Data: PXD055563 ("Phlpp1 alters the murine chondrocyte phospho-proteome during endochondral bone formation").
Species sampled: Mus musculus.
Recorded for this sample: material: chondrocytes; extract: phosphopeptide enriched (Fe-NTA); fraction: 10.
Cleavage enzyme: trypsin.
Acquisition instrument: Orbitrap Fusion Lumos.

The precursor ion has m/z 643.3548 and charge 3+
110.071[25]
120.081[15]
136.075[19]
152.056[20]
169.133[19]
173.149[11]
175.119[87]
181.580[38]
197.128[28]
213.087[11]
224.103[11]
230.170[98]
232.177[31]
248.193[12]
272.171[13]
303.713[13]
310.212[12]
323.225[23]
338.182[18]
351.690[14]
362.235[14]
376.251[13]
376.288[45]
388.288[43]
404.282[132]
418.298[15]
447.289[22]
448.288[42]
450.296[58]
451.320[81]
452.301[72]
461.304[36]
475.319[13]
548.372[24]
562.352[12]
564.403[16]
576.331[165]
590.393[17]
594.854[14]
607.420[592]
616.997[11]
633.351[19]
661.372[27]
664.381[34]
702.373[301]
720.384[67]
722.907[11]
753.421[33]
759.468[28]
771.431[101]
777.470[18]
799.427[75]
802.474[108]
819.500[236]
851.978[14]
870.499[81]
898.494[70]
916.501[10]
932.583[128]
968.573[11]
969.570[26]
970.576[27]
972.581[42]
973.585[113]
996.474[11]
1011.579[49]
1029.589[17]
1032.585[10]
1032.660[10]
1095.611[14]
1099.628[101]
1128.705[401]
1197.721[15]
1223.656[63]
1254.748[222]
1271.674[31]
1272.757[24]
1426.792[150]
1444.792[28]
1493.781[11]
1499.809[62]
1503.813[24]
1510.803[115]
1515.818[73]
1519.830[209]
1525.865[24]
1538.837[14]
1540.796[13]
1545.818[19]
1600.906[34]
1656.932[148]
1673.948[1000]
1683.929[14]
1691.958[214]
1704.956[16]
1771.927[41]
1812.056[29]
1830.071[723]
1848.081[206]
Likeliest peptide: [TMTpro]-VGDGS[Phospho]PVLPDK[TMTpro]R (almost certain, 99%)
Modified residues: a TMTpro tag on the N-terminus, phosphorylation on S5 and a TMTpro tag on K11
Formula: C69[13C]14H141N18[15N]4O27P
Share of listed intensity explained: 38%
Observed mass: 1927.043 Da
Annotation: 607.42 (y2+), 1128.71 (y7+), 702.37 (b5-H3PO4+), 819.50 (y4+), 1254.75 (y9-H3PO4+), 576.33 (b3+), 1426.79 (y11-H3PO4+), 404.28 (b1+), 932.58 (y5+), 802.47 (y4-NH3+), 175.12 (y1+), 799.43 (b6-H3PO4+), 898.49 (b7-H3PO4+), 1223.66 (b10-H3PO4+), 1011.58 (b8-H3PO4+), 376.29 (a1+), 461.30 (b2+), 633.35 (b4+), 590.39 (y2-NH3+), 1197.72 (y8-H3PO4+), 310.21 (internal-PVL), 996.47 (b7+)